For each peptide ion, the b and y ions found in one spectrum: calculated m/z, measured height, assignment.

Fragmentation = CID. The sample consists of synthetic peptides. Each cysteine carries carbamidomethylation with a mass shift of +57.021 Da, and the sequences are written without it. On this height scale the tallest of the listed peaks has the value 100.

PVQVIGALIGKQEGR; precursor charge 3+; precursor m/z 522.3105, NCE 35
197.13 <7> <b2>
232.14 <3> <y2>
325.19 <8> <b3>
337.68 <1> <y6^2>
361.18 <1> <y3>
394.22 <2> <y7^2>
424.26 <5> <b4>
450.77 <5> <y8^2>
486.29 <5> <y9^2>
489.24 <4> <y4>
514.80 <14> <y10^2>
537.34 <3> <b5>
538.84 <1> <b11^2>
571.34 <20> <y11^2>
594.36 <1> <b6>
617.34 <2> <y5>
620.87 <86> <y12^2>
665.40 <3> <b7>
667.40 <2> <b13^2>
674.36 <7> <y6>
684.90 <100> <y13^2>
695.91 <1> <b14^2>
734.44 <9> <y14^2>
778.48 <2> <b8>
787.44 <2> <y7>

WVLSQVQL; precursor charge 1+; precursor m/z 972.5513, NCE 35
286.15 <6> <b2>
359.23 <4> <y3>
399.24 <7> <b3>
486.27 <3> <b4>
487.29 <7> <y4>
574.32 <14> <y5>
614.33 <27> <b5>
687.40 <25> <y6>
713.40 <82> <b6>
841.46 <100> <b7>

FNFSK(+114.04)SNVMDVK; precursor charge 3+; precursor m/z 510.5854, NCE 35
147.11 <2> <y1>
246.18 <37> <y2>
262.12 <28> <b2>
296.16 <2> <y5^2>
353.18 <3> <y6^2>
361.21 <14> <y3>
369.68 <3> <b5^2>
396.70 <10> <y7^2>
409.19 <13> <b3>
413.20 <6> <b6^2>
470.22 <14> <b7^2>
492.25 <100> <y4>
496.22 <13> <b4>
517.77 <2> <y8^2>
519.75 <7> <b8^2>
561.28 <24> <y9^2>
585.27 <5> <b9^2>
591.32 <31> <y5>
634.82 <59> <y10^2>
642.79 <57> <b10^2>
691.84 <11> <y11^2>
692.32 <14> <b11^2>
705.36 <10> <y6>
738.36 <6> <b5>
792.39 <9> <y7>
825.39 <3> <b6>
939.43 <1> <b7>

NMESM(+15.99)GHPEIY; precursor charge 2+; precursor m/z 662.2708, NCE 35
246.09 <18> <b2>
295.17 <7> <y2>
358.17 <3> <y6^2>
375.13 <16> <b3>
424.21 <2> <y3>
462.17 <9> <b4>
475.21 <2> <y8^2>
515.19 <10> <b9^2>
521.26 <30> <y4>
539.73 <4> <y9^2>
571.73 <100> <b10^2>
605.25 <11> <y10^2>
609.20 <5> <b5>
715.34 <15> <y6>
803.28 <28> <b7>
862.38 <9> <y7>
949.41 <42> <y8>
1029.38 <15> <b9>
1078.45 <51> <y9>
1142.46 <14> <b10>

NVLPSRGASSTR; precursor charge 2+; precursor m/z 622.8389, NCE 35
175.12 <9> <y1>
214.12 <68> <b2>
276.17 <9> <y2>
327.20 <59> <b3>
363.20 <9> <y3>
367.70 <9> <y7^2>
411.21 <5> <y8^2>
450.23 <18> <y4>
459.74 <77> <y9^2>
516.28 <64> <y10^2>
521.27 <14> <y5>
565.82 <23> <y11^2>
578.29 <100> <y6>
667.39 <32> <b6>
724.41 <5> <b7>
795.45 <14> <b8>
882.48 <14> <b9>
918.48 <45> <y9>
969.51 <14> <b10>
1031.56 <5> <y10>
1070.56 <64> <b11>

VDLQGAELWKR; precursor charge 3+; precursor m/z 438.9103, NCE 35
215.10 <11> <b2>
301.69 <1> <y4^2>
328.19 <3> <b3>
401.73 <1> <y6^2>
430.24 <39> <y7^2>
456.25 <2> <b4>
494.27 <22> <y8^2>
550.81 <100> <y9^2>
608.33 <32> <y10^2>

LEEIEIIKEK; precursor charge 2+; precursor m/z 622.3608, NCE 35
243.13 <52> <b2>
276.16 <14> <y2>
372.18 <53> <b3>
404.25 <33> <y3>
436.78 <3> <y7^2>
485.26 <19> <b4>
501.30 <51> <y8^2>
517.33 <43> <y4>
565.82 <43> <y9^2>
614.30 <15> <b5>
630.42 <29> <y5>
727.39 <30> <b6>
759.46 <97> <y6>
840.47 <17> <b7>
872.55 <66> <y7>
968.57 <2> <b8>
1001.59 <100> <y8>
1097.61 <17> <b9>
1130.63 <8> <y9>

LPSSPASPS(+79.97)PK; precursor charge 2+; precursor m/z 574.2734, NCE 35
211.14 <11> <b2>
244.17 <13> <y2>
298.18 <6> <b3>
333.65 <7> <y6^2>
382.17 <13> <y7^2>
385.21 <13> <b4>
411.16 <12> <y3>
425.69 <2> <y8^2>
469.20 <39> <y9^2>
482.26 <3> <b5>
508.22 <21> <y4>
517.73 <100> <y10^2>
553.30 <6> <b6>
595.25 <7> <y5>
640.33 <7> <b7>
666.29 <6> <y6>
737.38 <3> <b8>
763.34 <34> <y7>
850.37 <9> <y8>
904.38 <7> <b9>
937.40 <24> <y9>
1001.43 <4> <b10>
1034.46 <3> <y10>

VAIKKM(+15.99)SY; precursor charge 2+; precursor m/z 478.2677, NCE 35
171.11 <19> <b2>
182.08 <9> <y1>
269.11 <9> <y2>
284.20 <5> <b3>
336.67 <3> <y5^2>
344.21 <2> <b6^2>
387.73 <16> <b7^2>
393.21 <100> <y6^2>
412.29 <3> <b4>
416.15 <6> <y3>
428.73 <86> <y7^2>
540.39 <8> <b5>
544.24 <21> <y4>
672.34 <43> <y5>
687.42 <7> <b6>
774.45 <5> <b7>
785.42 <42> <y6>
856.46 <7> <y7>

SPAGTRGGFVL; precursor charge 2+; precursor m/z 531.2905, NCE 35
185.09 <4> <b2>
231.17 <6> <y2>
256.13 <5> <b3>
313.15 <1> <b4>
378.24 <1> <y3>
414.20 <1> <b5>
416.21 <17> <b9^2>
439.25 <3> <y9^2>
465.74 <100> <b10^2>
487.77 <17> <y10^2>
492.28 <2> <y5>
570.30 <6> <b6>
627.32 <1> <b7>
648.38 <4> <y6>
684.34 <4> <b8>
749.43 <4> <y7>
806.45 <15> <y8>
831.41 <28> <b9>
877.49 <12> <y9>
930.48 <13> <b10>

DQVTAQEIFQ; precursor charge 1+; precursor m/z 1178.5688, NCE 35
515.25 <2> <b5>
643.30 <7> <b6>
664.33 <6> <y5>
735.37 <4> <y6>
772.35 <24> <b7>
836.41 <6> <y7>
885.43 <97> <b8>
935.48 <3> <y8>
1032.50 <100> <b9>
1063.54 <2> <y9>

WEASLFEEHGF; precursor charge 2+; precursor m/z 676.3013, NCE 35
223.11 <1> <y2>
316.13 <28> <b2>
360.17 <6> <y3>
383.16 <2> <y6^2>
387.17 <13> <b3>
439.71 <2> <y7^2>
474.20 <4> <b4>
483.22 <2> <y8^2>
489.21 <8> <y4>
565.25 <5> <b9^2>
587.28 <9> <b5>
593.76 <10> <b10^2>
618.25 <23> <y5>
734.35 <5> <b6>
765.32 <62> <y6>
863.39 <3> <b7>
878.40 <21> <y7>
965.44 <36> <y8>
992.44 <2> <b8>
1036.47 <100> <y9>
1129.49 <1> <b9>
1165.52 <7> <y10>

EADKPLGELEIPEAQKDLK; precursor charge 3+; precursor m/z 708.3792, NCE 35
260.20 <29> <y2>
316.11 <2> <b3>
351.71 <2> <y6^2>
375.22 <2> <y3>
416.23 <1> <y7^2>
444.21 <3> <b4>
464.76 <60> <y8^2>
477.25 <7> <b9^2>
503.32 <3> <y4>
521.30 <23> <y9^2>
541.26 <7> <b5>
585.82 <5> <y10^2>
598.31 <7> <b11^2>
631.38 <5> <y5>
642.36 <17> <y11^2>
646.84 <6> <b12^2>
654.35 <6> <b6>
702.41 <48> <y6>
735.40 <3> <y13^2>
746.88 <3> <b14^2>
791.94 <5> <y14^2>
810.91 <2> <b15^2>
831.46 <13> <y7>
840.41 <61> <b8>
874.96 <4> <b16^2>
904.51 <11> <y16^2>
928.51 <100> <y8>
932.47 <88> <b17^2>
953.49 <6> <b9>
962.03 <7> <y17^2>
989.01 <16> <b18^2>
997.54 <3> <y18^2>
1041.59 <6> <y9>
1082.54 <28> <b10>
1170.64 <2> <y10>
1195.62 <16> <b11>
1421.72 <3> <b13>

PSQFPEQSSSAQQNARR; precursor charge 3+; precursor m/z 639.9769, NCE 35
313.15 <4> <b3>
460.22 <7> <b4>
552.78 <2> <y10^2>
616.81 <4> <y11^2>
681.33 <3> <y12^2>
729.86 <100> <y13^2>
803.39 <49> <y14^2>
867.42 <34> <y15^2>
872.41 <1> <b16^2>
910.94 <34> <y16^2>